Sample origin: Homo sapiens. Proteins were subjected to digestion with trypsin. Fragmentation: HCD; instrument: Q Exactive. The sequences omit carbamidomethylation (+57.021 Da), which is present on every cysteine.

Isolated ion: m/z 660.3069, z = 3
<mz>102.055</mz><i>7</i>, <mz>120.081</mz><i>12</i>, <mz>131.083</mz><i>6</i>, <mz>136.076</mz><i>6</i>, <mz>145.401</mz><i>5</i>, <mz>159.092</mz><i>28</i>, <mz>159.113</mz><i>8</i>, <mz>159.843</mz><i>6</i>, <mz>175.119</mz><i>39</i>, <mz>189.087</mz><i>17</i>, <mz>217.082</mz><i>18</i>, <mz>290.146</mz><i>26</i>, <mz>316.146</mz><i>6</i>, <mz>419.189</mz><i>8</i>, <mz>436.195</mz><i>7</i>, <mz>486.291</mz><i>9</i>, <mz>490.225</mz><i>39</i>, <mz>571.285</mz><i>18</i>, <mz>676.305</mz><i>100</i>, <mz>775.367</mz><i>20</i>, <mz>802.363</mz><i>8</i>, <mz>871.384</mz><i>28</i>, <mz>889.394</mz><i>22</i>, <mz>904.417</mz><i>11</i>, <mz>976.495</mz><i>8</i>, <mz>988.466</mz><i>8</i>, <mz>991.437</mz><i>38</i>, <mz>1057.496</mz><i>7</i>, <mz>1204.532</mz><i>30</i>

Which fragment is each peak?
102.055 = imm E, 159.092 = imm W, 175.119 = y1, 189.087 = internal ST, 217.082 = internal SE, 290.146 = y2, 419.189 = y3, 436.195 = b9-18(2+), 490.225 = y4, 676.305 = y5, 775.367 = y6, 802.363 = b8, 871.384 = b9-18, 889.394 = b9, 904.417 = y7, 988.466 = b10, 991.437 = y8, 1057.496 = b11-18, 1204.532 = b12

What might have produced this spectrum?
GSERPSTSSVSEVWAEDR
Confidence in the match: near certain

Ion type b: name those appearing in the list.
b8, b9, b10 and b12.

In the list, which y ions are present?
y1, y2, y3, y4, y5, y6, y7 and y8.